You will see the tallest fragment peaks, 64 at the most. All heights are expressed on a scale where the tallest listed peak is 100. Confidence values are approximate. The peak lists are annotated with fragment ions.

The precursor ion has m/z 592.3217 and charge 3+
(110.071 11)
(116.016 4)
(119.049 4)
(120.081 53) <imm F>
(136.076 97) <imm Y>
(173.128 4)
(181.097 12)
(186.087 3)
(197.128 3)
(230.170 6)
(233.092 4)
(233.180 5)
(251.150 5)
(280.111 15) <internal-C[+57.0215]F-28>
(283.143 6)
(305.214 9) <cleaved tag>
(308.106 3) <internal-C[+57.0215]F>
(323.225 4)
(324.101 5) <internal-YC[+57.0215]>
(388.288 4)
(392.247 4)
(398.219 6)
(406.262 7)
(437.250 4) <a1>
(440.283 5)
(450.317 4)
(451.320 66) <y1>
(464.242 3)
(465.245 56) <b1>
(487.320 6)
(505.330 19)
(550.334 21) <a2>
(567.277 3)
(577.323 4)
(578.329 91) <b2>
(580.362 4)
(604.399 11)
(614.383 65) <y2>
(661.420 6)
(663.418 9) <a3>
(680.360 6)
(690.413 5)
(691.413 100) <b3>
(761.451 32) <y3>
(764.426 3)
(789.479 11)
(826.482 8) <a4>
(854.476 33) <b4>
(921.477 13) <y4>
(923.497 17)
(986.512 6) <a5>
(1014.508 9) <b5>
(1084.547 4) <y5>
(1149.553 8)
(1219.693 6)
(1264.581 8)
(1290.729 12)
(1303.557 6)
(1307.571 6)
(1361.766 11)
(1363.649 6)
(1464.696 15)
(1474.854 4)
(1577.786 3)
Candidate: [+304.2071]-C[+57.0215]ILYC[+57.0215]FYK[+304.2071] (prob. 0.99)
Elemental formula: C71[13C]14H129N13[15N]4O19S2
Share of listed intensity explained: 71%
Stretches of unproven order: none

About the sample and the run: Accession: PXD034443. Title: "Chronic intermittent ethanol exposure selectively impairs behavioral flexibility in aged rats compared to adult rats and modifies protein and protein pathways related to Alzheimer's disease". In terms of species, the sample is from Rattus norvegicus. Experimental condition: material: hippocampus; time: aged (70 weeks old at start); tmt mix: ethanol gavage and water gavage rats; fraction: 22. enzyme=trypsin. Measurements were performed with Q Exactive HF as the instrument.